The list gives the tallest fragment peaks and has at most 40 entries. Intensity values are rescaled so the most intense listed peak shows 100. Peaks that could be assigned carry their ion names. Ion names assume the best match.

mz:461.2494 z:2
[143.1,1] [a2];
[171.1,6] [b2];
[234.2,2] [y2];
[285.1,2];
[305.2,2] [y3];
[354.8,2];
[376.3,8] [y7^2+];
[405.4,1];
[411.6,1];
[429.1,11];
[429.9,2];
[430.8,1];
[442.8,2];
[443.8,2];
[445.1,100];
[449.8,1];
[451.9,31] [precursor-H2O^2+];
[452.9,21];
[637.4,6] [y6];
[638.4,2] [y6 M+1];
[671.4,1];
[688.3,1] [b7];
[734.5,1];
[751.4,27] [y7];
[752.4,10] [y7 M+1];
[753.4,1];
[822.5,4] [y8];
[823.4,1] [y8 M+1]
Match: VANGQFASK
Reliability: secure
Runners-up: none
Modifications: none
Monoisotopic mass: 920.4716 Da
Mass error: +13.7 ppm
Explained intensity: 40%

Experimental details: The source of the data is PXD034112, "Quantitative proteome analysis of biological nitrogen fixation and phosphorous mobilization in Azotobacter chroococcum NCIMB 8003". Proteins were proteolysed with trypsin. The spectra come from Orbitrap Fusion, and fragmentation was by CID. Low-resolution MS/MS; allow 0.5 m/z on fragment masses.